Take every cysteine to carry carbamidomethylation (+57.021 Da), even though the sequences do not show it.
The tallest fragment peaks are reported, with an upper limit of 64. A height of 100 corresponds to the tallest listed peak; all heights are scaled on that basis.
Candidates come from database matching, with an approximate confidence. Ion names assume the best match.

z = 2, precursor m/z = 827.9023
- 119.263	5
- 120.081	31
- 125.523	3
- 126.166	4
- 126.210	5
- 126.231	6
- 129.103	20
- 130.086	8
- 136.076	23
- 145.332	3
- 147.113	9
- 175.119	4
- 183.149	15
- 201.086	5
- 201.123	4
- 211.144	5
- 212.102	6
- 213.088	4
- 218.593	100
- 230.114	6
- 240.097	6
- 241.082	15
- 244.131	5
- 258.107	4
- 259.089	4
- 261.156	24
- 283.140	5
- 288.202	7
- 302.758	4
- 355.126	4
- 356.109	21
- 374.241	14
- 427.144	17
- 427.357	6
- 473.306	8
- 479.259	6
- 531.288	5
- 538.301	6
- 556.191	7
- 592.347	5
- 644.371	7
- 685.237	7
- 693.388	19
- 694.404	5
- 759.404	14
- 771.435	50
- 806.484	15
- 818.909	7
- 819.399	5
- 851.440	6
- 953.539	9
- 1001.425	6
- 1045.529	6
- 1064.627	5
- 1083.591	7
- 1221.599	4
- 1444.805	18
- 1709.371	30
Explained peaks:
m/z 147.11: y1
m/z 261.16: y2
m/z 374.24: y3
m/z 473.31: y4
m/z 693.39: y6
m/z 806.48: y7
m/z 953.54: y8
m/z 258.11: b2
m/z 129.10: y1-H2O
m/z 130.09: y1-NH3
m/z 244.13: y2-NH3
m/z 240.10: b2-H2O
m/z 241.08: b2-NH3
m/z 355.13: b3-H2O
m/z 356.11: b3-NH3
m/z 427.14: b4-NH3
m/z 556.19: b5-NH3
m/z 685.24: b6-NH3
m/z 1001.43: b9-H2O
m/z 230.11: a2
m/z 818.91: p-H2O^2
m/z 819.40: p-NH3^2
m/z 201.09: internal-AE
m/z 120.08: immonium F
m/z 136.08: immonium Y
Sequence: QEDAEEFLGYVLNK (99%)
PTMs: none
Elemental formula: C74H111N17O26
Calculated mass: 1653.7886 Da
Mass error: +0.9 ppm
Explained intensity: 45%
Organism: Drosophila melanogaster
Stretches of unproven order: Q1-E2, D3-E6, G9-Y10

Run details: Sample origin: Drosophila melanogaster. Sample conditions: material: flight muscle. The sample was digested using trypsin. Acquired on Q Exactive HF with HCD.